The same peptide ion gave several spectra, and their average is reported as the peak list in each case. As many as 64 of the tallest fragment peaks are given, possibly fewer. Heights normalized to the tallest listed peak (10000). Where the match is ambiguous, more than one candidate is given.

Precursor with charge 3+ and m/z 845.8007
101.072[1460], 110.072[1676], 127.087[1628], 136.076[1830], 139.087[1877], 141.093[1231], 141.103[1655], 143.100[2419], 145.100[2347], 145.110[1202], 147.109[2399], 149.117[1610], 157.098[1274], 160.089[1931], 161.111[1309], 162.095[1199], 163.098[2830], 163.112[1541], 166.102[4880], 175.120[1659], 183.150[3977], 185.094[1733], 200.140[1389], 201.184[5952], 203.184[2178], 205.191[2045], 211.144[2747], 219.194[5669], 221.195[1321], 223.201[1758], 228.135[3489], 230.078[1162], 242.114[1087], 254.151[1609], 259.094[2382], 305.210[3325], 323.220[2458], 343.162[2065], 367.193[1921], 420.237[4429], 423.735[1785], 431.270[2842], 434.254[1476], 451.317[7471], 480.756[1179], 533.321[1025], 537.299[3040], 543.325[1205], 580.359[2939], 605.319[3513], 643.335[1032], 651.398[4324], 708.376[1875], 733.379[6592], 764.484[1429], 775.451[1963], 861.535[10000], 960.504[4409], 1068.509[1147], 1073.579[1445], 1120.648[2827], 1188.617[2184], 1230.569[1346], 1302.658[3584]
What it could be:
1) [iTRAQ8plex]-DGQQLNLDNIGTTPLAEK[iTRAQ8plex] [secure, 99%]
Modifications: an iTRAQ 8-plex tag on the N-terminus and an iTRAQ 8-plex tag on K18; Share of listed intensity explained: 40%; From protein: Uncharacterized protein YjjA (yjjA, P18390); Order not shown by the fragments: G2-Q3, L5-N6, G11-T13
Labelled peaks:
861.535 y5
451.317 y1
733.379 b4
420.237 b1
960.504 b6
651.398 y3
1302.658 b9
605.319 b3
305.210 cleaved tag
580.359 y2
431.270 y5 2+
1120.648 y8
1188.617 b8
343.162 internal NLD
101.072 immonium Q
1073.579 b7
764.484 y4

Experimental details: The sample was obtained from Escherichia coli. Acquired with HCD fragmentation.